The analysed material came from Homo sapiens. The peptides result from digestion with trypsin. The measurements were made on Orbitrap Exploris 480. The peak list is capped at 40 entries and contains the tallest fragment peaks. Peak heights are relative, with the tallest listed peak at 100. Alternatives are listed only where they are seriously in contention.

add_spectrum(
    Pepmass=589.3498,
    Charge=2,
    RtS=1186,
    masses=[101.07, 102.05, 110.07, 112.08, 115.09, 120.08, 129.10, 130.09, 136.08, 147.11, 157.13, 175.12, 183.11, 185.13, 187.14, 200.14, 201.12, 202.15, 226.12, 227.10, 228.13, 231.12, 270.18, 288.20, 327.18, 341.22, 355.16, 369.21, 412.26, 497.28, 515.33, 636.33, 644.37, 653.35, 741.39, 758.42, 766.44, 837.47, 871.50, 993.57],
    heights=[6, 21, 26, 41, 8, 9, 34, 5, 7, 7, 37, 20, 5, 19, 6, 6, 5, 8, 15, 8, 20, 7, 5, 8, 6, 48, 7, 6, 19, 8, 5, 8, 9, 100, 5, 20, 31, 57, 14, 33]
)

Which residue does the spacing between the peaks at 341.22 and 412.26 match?
Subtraction gives 71.04, which matches the residue mass of alanine (A) (71.04).

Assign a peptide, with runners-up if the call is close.
ALK[Formyl]ALPMHIR
Estimated probability: 90%

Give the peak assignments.
110.07	immonium H
157.13	a2+
175.12	y1+
185.13	b2+
200.14	internal-K[Formyl]A-CO
228.13	internal-K[Formyl]A
270.18	internal-LK[Formyl]
288.20	y2+
327.18	y5++
341.22	b3+
412.26	b4+
497.28	y8++
636.33	y5-NH3+
653.35	y5+
766.44	y6+
837.47	y7+
993.57	y8+

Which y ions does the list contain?
y1, y2, y5, y6, y7 and y8.

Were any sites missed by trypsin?
No site was missed.

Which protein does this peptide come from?
Beta-lactoglobulin (LGB, P02754, Bos taurus), residues 155 to 164.

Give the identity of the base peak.
The m/z 653.35 peak is y5+, meaning the last 5 residues (PMHIR), charge 1+.